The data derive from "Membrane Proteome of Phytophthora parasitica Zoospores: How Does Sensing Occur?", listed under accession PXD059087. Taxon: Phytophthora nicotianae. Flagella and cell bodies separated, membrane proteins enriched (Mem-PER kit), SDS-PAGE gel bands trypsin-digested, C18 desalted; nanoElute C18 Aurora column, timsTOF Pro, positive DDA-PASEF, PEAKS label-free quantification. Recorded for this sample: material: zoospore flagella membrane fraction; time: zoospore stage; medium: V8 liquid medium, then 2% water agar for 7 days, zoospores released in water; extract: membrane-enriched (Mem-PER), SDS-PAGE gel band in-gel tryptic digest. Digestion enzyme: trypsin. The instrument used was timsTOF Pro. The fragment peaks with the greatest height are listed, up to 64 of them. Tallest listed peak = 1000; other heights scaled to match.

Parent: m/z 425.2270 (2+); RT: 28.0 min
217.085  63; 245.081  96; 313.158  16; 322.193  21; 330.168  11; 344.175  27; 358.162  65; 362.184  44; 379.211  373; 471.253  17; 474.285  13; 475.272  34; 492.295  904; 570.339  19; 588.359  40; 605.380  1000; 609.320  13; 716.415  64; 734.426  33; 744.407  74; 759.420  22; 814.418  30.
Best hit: DELLGFR
Estimated confidence: 99%
Mods: none | Molecular formula: C38H60N10O12 | Calculated mass: 848.4392 Da | Share of listed intensity explained: 93% | Bonds covered: 5 of 6 | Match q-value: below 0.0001 | Measured neutral mass: 848.439 Da | Order not fixed by the main ion series: F6-R7
Ions assigned:
y5: 605.38
y4: 492.30
y3: 379.21
b2: 245.08
b3: 358.16
y6-H2O: 716.42
a2: 217.09
y3-NH3: 362.18
y5-NH3: 588.36
y4-NH3: 475.27
y6: 734.43
y2: 322.19
b4: 471.25
y4-H2O: 474.29
a3: 330.17